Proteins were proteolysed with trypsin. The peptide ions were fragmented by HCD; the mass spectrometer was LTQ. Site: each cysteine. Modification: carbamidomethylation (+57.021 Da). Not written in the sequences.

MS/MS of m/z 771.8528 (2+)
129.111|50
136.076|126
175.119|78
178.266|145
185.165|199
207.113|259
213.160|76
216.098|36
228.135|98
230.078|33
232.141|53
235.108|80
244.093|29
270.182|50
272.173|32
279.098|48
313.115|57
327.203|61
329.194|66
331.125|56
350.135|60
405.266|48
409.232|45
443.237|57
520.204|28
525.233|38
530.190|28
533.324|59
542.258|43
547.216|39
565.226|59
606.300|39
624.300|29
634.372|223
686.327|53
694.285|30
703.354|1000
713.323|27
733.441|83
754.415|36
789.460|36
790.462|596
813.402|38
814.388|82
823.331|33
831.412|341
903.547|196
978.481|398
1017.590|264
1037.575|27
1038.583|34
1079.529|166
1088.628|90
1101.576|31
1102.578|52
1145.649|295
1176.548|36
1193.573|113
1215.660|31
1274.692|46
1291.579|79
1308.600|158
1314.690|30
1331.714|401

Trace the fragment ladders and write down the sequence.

For the precursor at m/z 771.8528 in charge state 2+, the neutral mass is 1541.691 Da.

y ions: C-terminus first, starting mass water plus a proton (19.018):
y1 175.119: +156.101 = R
y2 272.173: +97.054 = P
y3 329.194: +57.021 = G
y4 443.237: +114.043 = N
y5 606.300: +163.063 = Y
y6 703.354: +97.054 = P
y7 831.412: +128.058 = Q
y8 978.481: +147.069 = F
y9 1079.529: +101.048 = T
y10 1193.573: +114.044 = N
y11 1308.600: +115.027 = D
What remains between the final y ion and the whole peptide (MH+)? 234.10 = possibly A + Y, or F + S, or H + P (order not shown)

Beginning at a proton (1.007), read the b ions from the N-terminus:
b2 235.108: +234.101 = possibly A + Y, or F + S, or H + P (order not shown)
b3 350.135: +115.027 = D
b5 565.226: +215.091 = possibly N + T, or Q + S (order not shown)

Combined: [234.101 Da]DNTFQPYNGPR. These steps give only the mass of each gap.

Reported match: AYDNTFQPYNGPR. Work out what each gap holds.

234.101: AY, 234.100 by calculation
Whole peptide: calculated 1541.690 Da, measured 1541.691.

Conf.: 0.99
Interpreted peaks:
y6 703.354
y8 978.481
y7 831.412
a2 207.113
y9 1079.529
y11 1308.600
immonium Y 136.076
y10 1193.573
y7-NH3 814.388
b2 235.108
y11-NH3 1291.579
y1 175.119
y3 329.194
b3 350.135
b5 565.226
y4 443.237
int. DNT-H2O 313.115
int. DNT 331.125
y6-NH3 686.327
int. YD 279.098
b5-H2O 547.216
y5 606.300
int. NT 216.098
y10-NH3 1176.548
b7-NH3 823.331
int. DN 230.078
y2 272.173
b6-H2O 694.285